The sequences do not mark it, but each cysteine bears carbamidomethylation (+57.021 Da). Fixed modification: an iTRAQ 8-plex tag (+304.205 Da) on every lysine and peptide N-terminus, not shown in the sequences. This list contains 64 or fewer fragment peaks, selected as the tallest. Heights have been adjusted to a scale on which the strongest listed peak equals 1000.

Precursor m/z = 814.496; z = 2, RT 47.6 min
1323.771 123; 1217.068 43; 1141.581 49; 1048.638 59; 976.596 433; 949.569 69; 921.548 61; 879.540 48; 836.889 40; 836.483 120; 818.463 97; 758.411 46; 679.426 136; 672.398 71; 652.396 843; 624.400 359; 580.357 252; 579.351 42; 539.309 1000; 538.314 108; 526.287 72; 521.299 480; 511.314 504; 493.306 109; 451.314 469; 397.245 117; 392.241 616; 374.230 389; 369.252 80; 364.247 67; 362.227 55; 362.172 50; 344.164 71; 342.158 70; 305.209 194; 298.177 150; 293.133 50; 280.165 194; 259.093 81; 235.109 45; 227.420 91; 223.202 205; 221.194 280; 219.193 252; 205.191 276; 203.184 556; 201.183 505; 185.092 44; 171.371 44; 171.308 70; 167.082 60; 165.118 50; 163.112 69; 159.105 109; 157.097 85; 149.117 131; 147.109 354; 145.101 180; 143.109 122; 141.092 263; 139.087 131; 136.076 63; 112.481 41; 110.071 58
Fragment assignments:
* 451.314 = y1
* 580.357 = y2
* 679.426 = y3
* 879.540 = y5
* 976.596 = y6
* 392.241 = b1
* 539.309 = b2
* 652.396 = b3
* 836.483 = b5
* 949.569 = b6
* 1048.638 = b7
* 521.299 = b2-H2O
* 818.463 = b5-H2O
* 364.247 = a1
* 511.314 = a2
* 624.400 = a3
* 157.097 = int. PS-CO
* 167.082 = int. PS-H2O
* 185.092 = int. PS
* 280.165 = int. IPS-H2O
* 298.177 = int. IPS
* 397.245 = int. PSLV
* 526.287 = int. PSLVE
* 305.209 = intact tag
Peptide: SFIPSLVEK
Est. probability: 99%
Calculated monoisotopic mass: 1626.9806 Da
Matched intensity: 54%
Bond coverage: 8 of 8
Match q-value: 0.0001
Protein's organism: Capra hircus
Neutral mass: 1626.977 Da

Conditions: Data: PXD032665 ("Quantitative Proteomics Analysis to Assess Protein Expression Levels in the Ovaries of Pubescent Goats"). The sample material stems from Capra hircus. Experimental condition: strain: Anhui white goat; material: ovary; itraq mix: prepubertal and pubertal ovaries. Cleavage enzyme: trypsin. The spectra were recorded on Q Exactive HF.